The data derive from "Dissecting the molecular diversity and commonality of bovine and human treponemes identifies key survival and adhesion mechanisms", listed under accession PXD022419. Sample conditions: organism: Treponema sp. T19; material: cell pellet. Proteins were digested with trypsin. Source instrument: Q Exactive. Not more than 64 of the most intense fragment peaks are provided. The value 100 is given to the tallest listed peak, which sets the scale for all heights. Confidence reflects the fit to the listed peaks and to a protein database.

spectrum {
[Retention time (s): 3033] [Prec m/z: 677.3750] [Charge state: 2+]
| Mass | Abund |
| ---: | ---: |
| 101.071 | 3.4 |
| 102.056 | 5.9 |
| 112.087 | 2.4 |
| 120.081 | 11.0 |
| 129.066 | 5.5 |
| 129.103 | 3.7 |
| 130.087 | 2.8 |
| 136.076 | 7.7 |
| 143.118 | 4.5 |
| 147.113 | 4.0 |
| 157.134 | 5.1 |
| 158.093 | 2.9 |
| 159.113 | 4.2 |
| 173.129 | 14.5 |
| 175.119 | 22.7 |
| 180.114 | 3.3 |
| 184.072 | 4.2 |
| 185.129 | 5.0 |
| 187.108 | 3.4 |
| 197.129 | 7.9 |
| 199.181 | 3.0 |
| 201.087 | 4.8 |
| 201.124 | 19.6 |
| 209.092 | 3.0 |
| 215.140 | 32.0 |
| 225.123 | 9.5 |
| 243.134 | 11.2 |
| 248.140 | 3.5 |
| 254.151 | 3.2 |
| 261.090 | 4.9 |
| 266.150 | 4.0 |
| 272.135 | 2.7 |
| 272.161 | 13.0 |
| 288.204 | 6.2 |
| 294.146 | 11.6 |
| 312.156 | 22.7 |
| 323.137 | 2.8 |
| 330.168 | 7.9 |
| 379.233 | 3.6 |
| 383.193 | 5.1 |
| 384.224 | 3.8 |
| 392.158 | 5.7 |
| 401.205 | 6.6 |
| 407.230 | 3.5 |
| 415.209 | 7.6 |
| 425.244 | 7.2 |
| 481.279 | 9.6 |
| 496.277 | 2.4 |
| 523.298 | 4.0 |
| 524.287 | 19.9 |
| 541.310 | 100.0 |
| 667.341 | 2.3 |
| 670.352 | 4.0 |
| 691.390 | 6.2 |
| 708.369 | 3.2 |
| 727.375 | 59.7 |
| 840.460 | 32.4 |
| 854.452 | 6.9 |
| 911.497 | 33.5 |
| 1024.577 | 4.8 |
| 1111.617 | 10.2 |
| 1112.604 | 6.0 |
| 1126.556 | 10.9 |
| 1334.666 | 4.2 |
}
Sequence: EISLAIGEPPATR (prob. 99%)
Modified residues: none; Calculated mass: 1352.7300 Da; Explained intensity: 70%; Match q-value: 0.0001; Source protein: Flagellum-specific ATP synthase (HMPREF9195_02251, A0AA87TFL1); Residues: 267-279
Explained peaks: 102.056 (a1) | 112.087 (Imm-R-NH3) | 157.134 (LA-CO internal) | 158.093 (y1-NH3) | 173.129 (IS-CO internal) | 175.119 (y1) | 185.129 (LA internal) | 201.124 (IS internal) | 215.140 (a2) | 225.123 (b2-H2O) | 243.134 (b2) | 254.151 (SLA-H2O internal) | 266.150 (PPA internal) | 272.161 (SLA internal) | 312.156 (b3-H2O) | 330.168 (b3) | 425.244 (b4-H2O) | 496.277 (b5-H2O) | 523.298 (y5-H2O) | 524.287 (y5-NH3) | 541.310 (y5) | 670.352 (y6) | 727.375 (y7) | 840.460 (y8) | 911.497 (y9) | 1024.577 (y10) | 1111.617 (y11)